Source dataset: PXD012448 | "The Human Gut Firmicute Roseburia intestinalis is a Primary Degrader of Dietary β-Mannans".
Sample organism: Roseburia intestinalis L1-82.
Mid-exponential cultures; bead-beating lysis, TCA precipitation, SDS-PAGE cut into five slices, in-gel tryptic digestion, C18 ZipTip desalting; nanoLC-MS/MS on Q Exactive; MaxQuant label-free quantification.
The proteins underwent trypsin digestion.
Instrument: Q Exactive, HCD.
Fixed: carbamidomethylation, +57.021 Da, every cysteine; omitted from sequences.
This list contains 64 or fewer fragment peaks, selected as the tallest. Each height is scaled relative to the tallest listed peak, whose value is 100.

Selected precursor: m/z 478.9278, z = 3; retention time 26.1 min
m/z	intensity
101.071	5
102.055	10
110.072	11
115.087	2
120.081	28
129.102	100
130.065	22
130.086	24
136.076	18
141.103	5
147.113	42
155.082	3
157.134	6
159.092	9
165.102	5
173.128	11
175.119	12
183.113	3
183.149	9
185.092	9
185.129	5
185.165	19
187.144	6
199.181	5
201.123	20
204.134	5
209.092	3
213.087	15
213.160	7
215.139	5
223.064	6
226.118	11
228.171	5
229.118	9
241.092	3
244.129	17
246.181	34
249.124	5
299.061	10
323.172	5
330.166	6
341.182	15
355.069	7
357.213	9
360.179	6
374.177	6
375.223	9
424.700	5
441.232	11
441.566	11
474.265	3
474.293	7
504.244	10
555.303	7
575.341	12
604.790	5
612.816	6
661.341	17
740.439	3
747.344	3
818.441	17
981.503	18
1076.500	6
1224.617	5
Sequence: LPDKYGWTVEVK
ID confidence: confident, 99%
Next best: none
Mods: none
Elemental formula: C68H103N15O19
Theoretical neutral mass: 1433.7555 Da
Precursor mass error: +4.2 ppm
Bond coverage: 10 of 11
Observed mass: 1433.762 Da
Residues the ladder does not order: G6-W7
Peak assignments:
imm(E) 102.06
y(1)-H2O+ 129.10
y(1)-NH3+ 130.09
imm(Y) 136.08
y(1)+ 147.11
imm(W) 159.09
a(2)+ 183.15
y(2)-H2O+ 228.17
y(2)+ 246.18
int TVE 330.17
int PDK 341.18
y(3)-H2O+ 357.21
y(3)+ 375.22
y(11)+++ 441.23
y(11)+++ M+1 441.57
y(4)+ 474.29
int PDKY 504.24
y(9)++ 555.30
y(5)+ 575.34
y(10)++ 612.82
y(11)++ 661.34
int PDKYGW 747.34
y(7)+ 818.44
y(8)+ 981.50
y(10)+ 1224.62